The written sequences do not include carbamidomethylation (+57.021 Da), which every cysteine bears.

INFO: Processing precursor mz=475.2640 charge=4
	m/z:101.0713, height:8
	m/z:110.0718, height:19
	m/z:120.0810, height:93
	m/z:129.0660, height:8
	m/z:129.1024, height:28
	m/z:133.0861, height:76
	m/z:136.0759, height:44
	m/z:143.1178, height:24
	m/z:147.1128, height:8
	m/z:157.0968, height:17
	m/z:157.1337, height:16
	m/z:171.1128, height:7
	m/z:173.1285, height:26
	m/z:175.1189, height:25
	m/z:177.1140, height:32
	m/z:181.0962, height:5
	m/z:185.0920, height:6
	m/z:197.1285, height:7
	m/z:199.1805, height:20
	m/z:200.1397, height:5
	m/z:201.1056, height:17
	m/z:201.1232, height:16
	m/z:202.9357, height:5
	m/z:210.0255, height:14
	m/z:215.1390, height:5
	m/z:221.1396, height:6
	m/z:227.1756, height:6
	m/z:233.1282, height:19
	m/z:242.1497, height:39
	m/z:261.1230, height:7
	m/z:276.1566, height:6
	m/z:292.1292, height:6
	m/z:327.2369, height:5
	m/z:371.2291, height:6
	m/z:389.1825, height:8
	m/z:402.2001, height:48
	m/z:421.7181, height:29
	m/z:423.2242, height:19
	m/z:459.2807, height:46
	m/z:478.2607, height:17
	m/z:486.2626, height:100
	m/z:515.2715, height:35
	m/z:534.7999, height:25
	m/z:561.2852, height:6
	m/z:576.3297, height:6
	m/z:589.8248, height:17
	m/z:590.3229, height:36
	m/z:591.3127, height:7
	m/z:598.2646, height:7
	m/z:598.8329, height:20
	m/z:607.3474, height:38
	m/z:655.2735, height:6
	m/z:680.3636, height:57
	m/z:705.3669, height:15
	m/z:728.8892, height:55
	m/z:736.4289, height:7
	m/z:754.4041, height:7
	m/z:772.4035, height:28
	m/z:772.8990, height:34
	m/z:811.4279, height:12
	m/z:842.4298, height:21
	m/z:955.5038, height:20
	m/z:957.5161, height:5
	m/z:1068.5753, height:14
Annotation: 175.1189: y1+ | 576.3297: y4+ | 705.3669: y5+ | 842.4298: y6+ | 421.7181: y6++ | 478.2607: y7++ | 534.7999: y8++ | 598.8329: y9++ | 680.3636: y10++ | 728.8892: y11++ | 486.2626: y11+++ | 772.4035: y12++ | 515.2715: y12+++ | 129.0660: b2+ | 242.1497: b3+ | 200.1397: y3-NH3++ | 589.8248: y9-H2O++ | 590.3229: y9-NH3++ | 101.0713: a2+ | 143.1178: internal-GL-CO | 157.0968: internal-SP-CO | 171.1128: internal-GL | 173.1285: internal-LS-CO | 185.0920: internal-SP | 199.1805: internal-LL-CO | 201.1232: internal-LS | 227.1756: internal-LL | 233.1282: internal-PY-CO | 261.1230: internal-PY | 292.1292: internal-YQ | 371.2291: internal-GLLS | 389.1825: internal-PYQ | 110.0718: Imm-H | 136.0759: Imm-Y | 772.8990: y12++ 13C
Candidate peptides:
1) AGLLSPYQILHECLKR | 99%
Formula: C85H140N24O23S | Calculated monoisotopic mass: 1897.0244 Da | Precursor mass error: +1.3 ppm | Measured neutral mass: 1897.027 Da | Residues the ladder does not order: A1-G2, C13-K15

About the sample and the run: organism=Homo sapiens. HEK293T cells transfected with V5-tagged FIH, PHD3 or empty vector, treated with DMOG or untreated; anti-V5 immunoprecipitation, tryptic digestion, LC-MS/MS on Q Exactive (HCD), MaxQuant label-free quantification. The sample: strain: HEK293T; medium: DMEM with 10% fetal calf serum and 2 mM glutamine; method: Q Exactive, HCD, label-free. Proteolytic enzyme: trypsin. Fragmentation method: HCD.